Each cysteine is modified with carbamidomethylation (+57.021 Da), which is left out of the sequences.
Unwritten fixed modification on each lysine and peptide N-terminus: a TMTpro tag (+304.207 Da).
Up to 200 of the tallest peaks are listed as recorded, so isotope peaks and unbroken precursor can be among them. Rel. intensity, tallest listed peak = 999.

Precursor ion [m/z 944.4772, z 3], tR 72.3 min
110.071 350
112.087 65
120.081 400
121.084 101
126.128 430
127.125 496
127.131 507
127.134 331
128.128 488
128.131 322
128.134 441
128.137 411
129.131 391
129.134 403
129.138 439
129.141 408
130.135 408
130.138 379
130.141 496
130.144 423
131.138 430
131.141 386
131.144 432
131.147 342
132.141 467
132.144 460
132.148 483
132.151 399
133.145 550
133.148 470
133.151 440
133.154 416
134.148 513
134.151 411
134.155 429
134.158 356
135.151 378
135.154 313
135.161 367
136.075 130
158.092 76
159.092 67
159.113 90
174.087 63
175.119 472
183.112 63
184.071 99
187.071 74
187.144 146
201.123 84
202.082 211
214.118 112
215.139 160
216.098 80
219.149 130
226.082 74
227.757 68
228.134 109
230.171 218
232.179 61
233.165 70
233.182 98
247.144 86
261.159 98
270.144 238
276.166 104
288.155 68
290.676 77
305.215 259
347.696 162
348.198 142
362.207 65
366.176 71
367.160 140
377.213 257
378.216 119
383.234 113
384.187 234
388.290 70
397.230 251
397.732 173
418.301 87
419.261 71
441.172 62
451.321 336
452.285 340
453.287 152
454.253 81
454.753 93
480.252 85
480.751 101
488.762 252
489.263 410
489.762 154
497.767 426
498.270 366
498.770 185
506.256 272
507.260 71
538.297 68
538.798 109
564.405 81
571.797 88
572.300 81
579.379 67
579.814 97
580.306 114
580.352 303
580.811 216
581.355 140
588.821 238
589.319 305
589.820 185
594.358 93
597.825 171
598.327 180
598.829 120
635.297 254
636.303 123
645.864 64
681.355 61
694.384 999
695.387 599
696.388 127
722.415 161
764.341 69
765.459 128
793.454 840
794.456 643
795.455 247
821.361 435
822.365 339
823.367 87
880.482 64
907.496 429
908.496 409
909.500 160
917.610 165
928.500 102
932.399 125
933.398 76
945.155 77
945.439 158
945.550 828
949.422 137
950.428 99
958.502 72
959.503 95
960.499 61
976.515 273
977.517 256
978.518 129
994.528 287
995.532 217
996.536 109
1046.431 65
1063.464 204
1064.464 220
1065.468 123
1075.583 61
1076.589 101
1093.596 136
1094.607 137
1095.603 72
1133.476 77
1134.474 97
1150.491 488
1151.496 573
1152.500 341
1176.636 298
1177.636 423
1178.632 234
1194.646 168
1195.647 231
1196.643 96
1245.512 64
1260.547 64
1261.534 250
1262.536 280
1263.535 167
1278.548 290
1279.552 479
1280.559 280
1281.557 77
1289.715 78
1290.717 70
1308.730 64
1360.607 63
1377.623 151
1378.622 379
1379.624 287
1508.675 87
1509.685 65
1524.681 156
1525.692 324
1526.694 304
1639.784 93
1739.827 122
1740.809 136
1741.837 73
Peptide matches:
* FQNVNSVTIFVQSNQGEEETTR - 99%
Modifications: only the fixed ones
Calculated monoisotopic mass: 2830.4058 Da
Intensity explained: 72%
Protein: Thioredoxin-like protein 1 (TXNL1, O43396)
Residues: 238-259
Species: Homo sapiens
Order not shown by the fragments: Q2-N3
Identified fragments:
112.087 → imm(R-NH3)
120.081 → imm(F)
121.084 → imm(F) 13C
126.128 → reporter ion
127.125 → reporter ion
127.131 → reporter ion
127.134 → reporter ion
128.128 → reporter ion
128.131 → reporter ion
128.134 → reporter ion
128.137 → reporter ion
129.131 → reporter ion
129.134 → reporter ion
129.138 → reporter ion
129.141 → reporter ion
130.135 → reporter ion
130.138 → reporter ion
130.141 → reporter ion
130.144 → reporter ion
131.138 → reporter ion
131.141 → reporter ion
131.144 → reporter ion
131.147 → reporter ion
132.141 → reporter ion
132.144 → reporter ion
132.148 → reporter ion
132.151 → reporter ion
133.145 → reporter ion
133.148 → reporter ion
133.151 → reporter ion
133.154 → reporter ion
134.148 → reporter ion
134.151 → reporter ion
134.155 → reporter ion
134.158 → reporter ion
135.151 → reporter ion
135.154 → reporter ion
135.161 → reporter ion
158.092 → y1-NH3+
174.087 → int NS-CO
175.119 → y1+
183.112 → int VT-H2O
184.071 → int NS-H2O
187.071 → int GE
187.144 → int TI-CO
201.123 → int VT
202.082 → int NS
214.118 → int NV
215.139 → int TI
216.098 → int QS
219.149 → int FV-CO
228.134 → int VQ
233.165 → int IF-CO
247.144 → int FV
261.159 → int IF
270.144 → int SVT-H2O
276.166 → y2+
288.155 → int SVT
305.215 → tag ion
362.207 → int TIF
377.213 → y3+
378.216 → y3+ 13C
452.285 → b1+
453.287 → b1+ 13C
506.256 → y4+
507.260 → y4+ 13C
635.297 → y5+
636.303 → y5+ 13C
694.384 → b3+
695.387 → b3+ 13C
696.388 → b3+ 13C2
764.341 → y6+
765.459 → a4+
793.454 → b4+
794.456 → b4+ 13C
795.455 → b4+ 13C2
821.361 → y7+
822.365 → y7+ 13C
823.367 → y7+ 13C2
907.496 → b5+
908.496 → b5+ 13C
909.500 → b5+ 13C2
932.399 → y8-NH3+
933.398 → y8-NH3+ 13C
949.422 → y8+
950.428 → y8+ 13C
976.515 → b6-H2O+
977.517 → b6-H2O+ 13C
978.518 → b6-H2O+ 13C2
994.528 → b6+
995.532 → b6+ 13C
996.536 → b6+ 13C2
1046.431 → y9-NH3+
1063.464 → y9+
1064.464 → y9+ 13C
1065.468 → y9+ 13C2
1075.583 → b7-H2O+
1093.596 → b7+
1094.607 → b7+ 13C
1095.603 → b7+ 13C2
1133.476 → y10-NH3+
1134.474 → y10-NH3+ 13C
1150.491 → y10+
1151.496 → y10+ 13C
1152.500 → y10+ 13C2
1176.636 → b8-H2O+
1177.636 → b8-H2O+ 13C
1178.632 → b8-H2O+ 13C2
1194.646 → b8+
1195.647 → b8+ 13C
1196.643 → b8+ 13C2
1260.547 → y11-H2O+
1261.534 → y11-NH3+
1262.536 → y11-NH3+ 13C
1263.535 → y11-NH3+ 13C2
1278.548 → y11+
1289.715 → b9-H2O+
1290.717 → b9-H2O+ 13C
1360.607 → y12-NH3+
1377.623 → y12+
1524.681 → y13+

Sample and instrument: organism=Homo sapiens. Recorded for this sample: material: cells. Peptides were produced with trypsin as the protease. Fragmentation: HCD.